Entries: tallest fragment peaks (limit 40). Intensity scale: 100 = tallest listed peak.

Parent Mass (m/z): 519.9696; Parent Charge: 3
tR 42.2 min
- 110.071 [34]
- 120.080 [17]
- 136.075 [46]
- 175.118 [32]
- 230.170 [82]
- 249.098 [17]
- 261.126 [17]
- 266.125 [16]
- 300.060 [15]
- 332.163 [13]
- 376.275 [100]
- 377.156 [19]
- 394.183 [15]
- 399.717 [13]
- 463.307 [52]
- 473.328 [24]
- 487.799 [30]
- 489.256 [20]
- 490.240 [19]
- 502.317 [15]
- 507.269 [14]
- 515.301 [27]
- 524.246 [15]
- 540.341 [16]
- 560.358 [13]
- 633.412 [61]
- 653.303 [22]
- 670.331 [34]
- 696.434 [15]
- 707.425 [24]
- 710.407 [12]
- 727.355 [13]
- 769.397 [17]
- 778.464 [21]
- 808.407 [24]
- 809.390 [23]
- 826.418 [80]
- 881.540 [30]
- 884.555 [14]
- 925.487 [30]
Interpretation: QHQLYVGVLGSK[+229.1629]
Conf.: firm
Alternative assignments: n/a
PTMs: a TMT 6/10/11-plex tag on K12; Elemental formula: C68[13C]4H117N18[15N]O19; Monoisotopic mass: 1556.8878 Da; Explained intensity: 67%; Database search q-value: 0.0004; Protein match: Dimethylargininase (DDAH1, A0ABI7YPM5); Residues: 46-57; Species: Felis catus; Measured neutral mass: 1556.887 Da
Peak assignments: 110.071: H immonium, 136.075: Y immonium, 230.170: intact tag, 249.098: b2-NH3+, 266.125: b2+, 376.275: y1+, 377.156: b3-NH3+, 394.183: b3+, 463.307: y2+, 489.256: b4-H2O+, 490.240: b4-NH3+, 502.317: y3-H2O+, 507.269: b4+, 633.412: y4+, 653.303: b5-NH3+, 670.331: b5+, 769.397: b6+, 808.407: b7-H2O+, 809.390: b7-NH3+, 826.418: b7+, 925.487: b8+

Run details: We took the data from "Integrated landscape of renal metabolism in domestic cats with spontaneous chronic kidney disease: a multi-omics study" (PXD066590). The sample was obtained from Felis catus. The sample: material: kidney medulla. Digestion protease: trypsin. The peptides were measured on Orbitrap Fusion Lumos.